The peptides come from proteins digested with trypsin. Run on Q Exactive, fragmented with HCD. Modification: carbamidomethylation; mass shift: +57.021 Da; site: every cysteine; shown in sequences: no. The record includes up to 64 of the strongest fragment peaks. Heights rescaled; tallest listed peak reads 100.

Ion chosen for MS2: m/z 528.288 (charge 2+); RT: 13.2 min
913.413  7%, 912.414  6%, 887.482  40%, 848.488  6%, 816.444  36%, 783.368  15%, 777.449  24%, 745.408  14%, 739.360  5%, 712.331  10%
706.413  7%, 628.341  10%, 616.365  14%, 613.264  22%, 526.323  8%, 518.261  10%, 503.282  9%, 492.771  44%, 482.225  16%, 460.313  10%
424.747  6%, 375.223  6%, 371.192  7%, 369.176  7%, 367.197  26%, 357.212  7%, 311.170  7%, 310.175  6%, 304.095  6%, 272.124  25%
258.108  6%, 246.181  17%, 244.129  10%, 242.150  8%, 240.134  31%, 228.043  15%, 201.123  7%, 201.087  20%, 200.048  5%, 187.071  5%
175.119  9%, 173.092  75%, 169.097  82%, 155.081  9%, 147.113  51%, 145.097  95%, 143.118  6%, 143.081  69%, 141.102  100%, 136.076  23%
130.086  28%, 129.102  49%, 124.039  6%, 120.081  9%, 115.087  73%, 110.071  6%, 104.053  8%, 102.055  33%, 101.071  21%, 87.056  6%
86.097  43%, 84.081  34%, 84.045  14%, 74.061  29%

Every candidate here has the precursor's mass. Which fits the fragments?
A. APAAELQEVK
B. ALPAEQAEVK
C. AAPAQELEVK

A; APAAELQEVK. b and y ions matched in the spectrum: 12 for A, 4 for B and 9 for C.

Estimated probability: 99%
Fragment annotation:
84.05 → imm(E-18)
84.08 → imm(K-17)
86.10 → imm(L/I)
101.07 → imm(Q)
102.06 → imm(E)
129.10 → y1-18
130.09 → y1-17
141.10 → a2
147.11 → y1
169.10 → b2
240.13 → b3
246.18 → y2
311.17 → b4
357.21 → y3-18
369.18 → internal-PAAE
371.19 → internal-ELQ
375.22 → y3
492.77 → y9(2+)
503.28 → y4
616.37 → y5
745.41 → y6
816.44 → y7
887.48 → y8
Likely co-fragmented peptide: AAEAVMDGYK, 2+, precursor 527.75. Ions: b2 143.08, b3 272.12, y2 310.18, y3 367.20, y4 482.23, y5 613.26, y6 712.33, y7 783.37, y8 912.41